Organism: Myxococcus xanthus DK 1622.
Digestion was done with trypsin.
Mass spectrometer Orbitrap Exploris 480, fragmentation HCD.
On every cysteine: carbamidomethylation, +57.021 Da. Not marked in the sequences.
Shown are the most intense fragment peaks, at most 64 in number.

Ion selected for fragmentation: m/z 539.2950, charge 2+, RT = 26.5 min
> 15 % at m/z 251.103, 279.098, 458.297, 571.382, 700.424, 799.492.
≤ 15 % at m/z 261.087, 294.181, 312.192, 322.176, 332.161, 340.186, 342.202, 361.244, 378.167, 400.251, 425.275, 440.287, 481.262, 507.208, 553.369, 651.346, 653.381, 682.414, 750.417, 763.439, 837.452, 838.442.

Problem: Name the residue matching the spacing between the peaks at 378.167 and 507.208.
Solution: Measured gap 129.041 versus residue mass 129.043: a match to glutamate (E).

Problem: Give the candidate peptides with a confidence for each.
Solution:
1) DYVELPLTK | 99%

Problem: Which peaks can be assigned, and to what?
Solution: y3 (361.244), y4 (458.297), y5 (571.382), y6 (700.424), y7 (799.492), y7++ (400.251), b2 (279.098), b3 (378.167), b4 (507.208), y4-H2O (440.287), y5-H2O (553.369), y6-H2O (682.414), y6-NH3++ (342.202), b2-H2O (261.087), a2 (251.103), internal-PLT-H2O (294.181), internal-PLT (312.192), internal-ELP-H2O (322.176), internal-ELP (340.186), internal-LPLT (425.275)

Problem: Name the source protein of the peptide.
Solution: Trigger factor (tig, Q1DAT1), residues 119 to 127.

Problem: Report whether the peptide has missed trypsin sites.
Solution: None were missed.

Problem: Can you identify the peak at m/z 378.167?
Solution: At m/z 378.167 the ion is b3, which denotes the first 3 residues (DYV), charge 1+.